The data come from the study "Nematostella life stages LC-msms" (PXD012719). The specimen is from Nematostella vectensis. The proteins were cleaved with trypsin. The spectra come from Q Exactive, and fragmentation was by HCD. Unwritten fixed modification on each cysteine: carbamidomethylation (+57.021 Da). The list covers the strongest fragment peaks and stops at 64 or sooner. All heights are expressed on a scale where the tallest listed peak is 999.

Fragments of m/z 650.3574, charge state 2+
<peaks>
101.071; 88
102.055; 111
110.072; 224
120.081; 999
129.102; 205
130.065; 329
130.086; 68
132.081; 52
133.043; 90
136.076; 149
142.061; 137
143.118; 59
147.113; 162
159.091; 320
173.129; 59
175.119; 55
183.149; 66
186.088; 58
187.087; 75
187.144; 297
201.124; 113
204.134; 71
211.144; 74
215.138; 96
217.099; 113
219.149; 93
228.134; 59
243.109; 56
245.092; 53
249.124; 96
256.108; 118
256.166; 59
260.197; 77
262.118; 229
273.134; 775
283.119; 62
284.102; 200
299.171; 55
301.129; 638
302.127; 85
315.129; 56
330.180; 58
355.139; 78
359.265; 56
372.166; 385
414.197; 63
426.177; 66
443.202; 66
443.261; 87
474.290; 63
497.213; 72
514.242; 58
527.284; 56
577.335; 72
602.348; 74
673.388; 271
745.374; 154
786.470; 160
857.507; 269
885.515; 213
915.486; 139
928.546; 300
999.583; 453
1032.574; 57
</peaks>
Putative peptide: NWAAAIAQDVLK (very high)
Mods: none | Mass error: +1.5 ppm | Cleavages seen: 10 of 11 | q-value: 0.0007
Assignments:
<peaks>
101.071; 88 immonium Q
102.055; 111 ?
110.072; 224 ?
120.081; 999 ?
129.102; 205 y1-H2O
130.065; 329 ?
130.086; 68 y1-NH3
132.081; 52 ?
133.043; 90 ?
136.076; 149 ?
142.061; 137 ?
143.118; 59 ?
147.113; 162 y1
159.091; 320 immonium W
173.129; 59 ?
175.119; 55 ?
183.149; 66 ?
186.088; 58 ?
187.087; 75 ?
187.144; 297 ?
201.124; 113 ?
204.134; 71 ?
211.144; 74 ?
215.138; 96 ?
217.099; 113 ?
219.149; 93 ?
228.134; 59 ?
243.109; 56 ?
245.092; 53 ?
249.124; 96 ?
256.108; 118 ?
256.166; 59 int(AAI)
260.197; 77 y2
262.118; 229 ?
273.134; 775 a2
283.119; 62 b2-H2O
284.102; 200 b2-NH3
299.171; 55 ?
301.129; 638 b2
302.127; 85 ?
315.129; 56 int(AQD)
330.180; 58 ?
355.139; 78 b3-NH3
359.265; 56 y3
372.166; 385 b3
414.197; 63 int(AQDV)
426.177; 66 b4-NH3
443.202; 66 b4
443.261; 87 ?
474.290; 63 y4
497.213; 72 b5-NH3
514.242; 58 b5
527.284; 56 ?
577.335; 72 ?
602.348; 74 y5
673.388; 271 y6
745.374; 154 ?
786.470; 160 y7
857.507; 269 y8
885.515; 213 ?
915.486; 139 ?
928.546; 300 y9
999.583; 453 y10
1032.574; 57 ?
</peaks>